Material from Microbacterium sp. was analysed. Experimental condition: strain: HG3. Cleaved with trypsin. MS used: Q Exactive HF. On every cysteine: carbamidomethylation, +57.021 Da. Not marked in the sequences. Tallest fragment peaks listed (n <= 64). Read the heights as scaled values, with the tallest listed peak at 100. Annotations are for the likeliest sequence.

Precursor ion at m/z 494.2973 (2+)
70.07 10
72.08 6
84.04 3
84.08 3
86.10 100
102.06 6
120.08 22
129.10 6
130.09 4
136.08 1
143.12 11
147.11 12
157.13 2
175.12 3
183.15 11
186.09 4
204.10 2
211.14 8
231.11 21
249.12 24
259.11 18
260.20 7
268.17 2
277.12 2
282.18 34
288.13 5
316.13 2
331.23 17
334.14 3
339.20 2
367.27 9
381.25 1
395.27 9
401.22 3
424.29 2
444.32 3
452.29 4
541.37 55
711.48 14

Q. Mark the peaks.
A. 147.11 y1 +K | 260.20 y2 +I | 331.23 y3 +A | 444.32 y4 +I | 541.37 y5 +P | 711.48 y7 +GL | 277.12 b2 +EF | 334.14 b3 +G | 129.10 y1-H2O | 130.09 y1-NH3 | 259.11 b2-H2O | 316.13 b3-H2O | 102.06 a1 | 249.12 a2 | 183.15 internal-LP-CO | 211.14 internal-LP | 268.17 internal-GLP | 282.18 internal-PIA | 381.25 internal-GLPI | 395.27 internal-LPIA | 70.07 imm P | 84.04 imm E-H2O | 84.08 imm K-NH3 | 86.10 imm L/I | 120.08 imm F

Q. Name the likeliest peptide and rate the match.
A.
#1 EFGLPIAIK: 0.99

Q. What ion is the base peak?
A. It is imm L/I at m/z 86.10: the immonium ion of leucine or isoleucine.

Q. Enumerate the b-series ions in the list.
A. b2 and b3.

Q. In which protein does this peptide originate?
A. ATP-grasp domain-containing protein (NMQ05_06350, A0ACD4B9M2, Microbacterium maritypicum), residues 152 to 160 (not unique: other genes encoding it, 1).